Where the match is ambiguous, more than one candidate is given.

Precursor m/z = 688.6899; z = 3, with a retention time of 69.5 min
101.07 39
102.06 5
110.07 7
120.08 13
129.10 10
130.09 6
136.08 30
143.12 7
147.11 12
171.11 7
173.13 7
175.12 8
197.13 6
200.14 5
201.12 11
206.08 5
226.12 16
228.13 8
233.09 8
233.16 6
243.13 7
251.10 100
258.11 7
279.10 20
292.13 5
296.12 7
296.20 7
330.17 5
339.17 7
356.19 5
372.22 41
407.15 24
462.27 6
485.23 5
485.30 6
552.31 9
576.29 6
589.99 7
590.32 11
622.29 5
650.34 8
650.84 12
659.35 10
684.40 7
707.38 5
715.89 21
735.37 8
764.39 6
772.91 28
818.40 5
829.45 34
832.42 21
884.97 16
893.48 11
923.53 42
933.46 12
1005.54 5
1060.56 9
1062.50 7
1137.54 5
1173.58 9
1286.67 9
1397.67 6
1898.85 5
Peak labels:
m/z 147.11: y1 +K
m/z 372.22: y3 +PQ
m/z 485.30: y4 +L
m/z 684.40: y6 +AQ
m/z 923.53: y9 +PAA
m/z 462.27: y9++
m/z 659.35: y12++ +QEH
m/z 715.89: y13++ +L
m/z 772.91: y14++ +N
m/z 829.45: y15++ +L
m/z 893.48: y16++ +Q
m/z 279.10: b2 +DY
m/z 407.15: b3 +Q
m/z 129.10: y1-H2O
m/z 130.09: y1-NH3
m/z 650.34: y12-H2O++
m/z 650.84: y12-NH3++
m/z 707.38: y13-NH3++
m/z 764.39: y14-NH3++
m/z 884.97: y16-NH3++
m/z 251.10: a2
m/z 200.14: internal-LN-CO
m/z 226.12: internal-PQ
m/z 228.13: internal-LN
m/z 258.11: internal-QE
m/z 292.13: internal-YQ
m/z 356.19: internal-QLN
m/z 485.23: internal-NLQE
m/z 552.31: internal-PAAAQL
m/z 101.07: immonium Q
m/z 102.06: immonium E
m/z 110.07: immonium H
m/z 136.08: immonium Y
Leading candidate: DYQLNLQEHPAAAQLPQK (confident)
Modified residues: none; Chemical formula: C91H142N26O29; Precursor error: +2.1 ppm; Share of listed intensity explained: 70%; From protein: NPH3 domain-containing protein (Mp_5g17270, A0AAF6BJA3); Species: Marchantia polymorpha

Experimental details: This sample is of Marchantia polymorpha origin. Sample details: run type: fraction series; material: thallus with rhizoids; pooled conditions: Tak-1, Tak-2, Mpfer-1, Mpmri-1; extract: strong cation exchange fractionation; fraction: SCX fraction 6. Digest: trypsin. Mass spectrometer: Q Exactive Plus. Fragmentation method: HCD.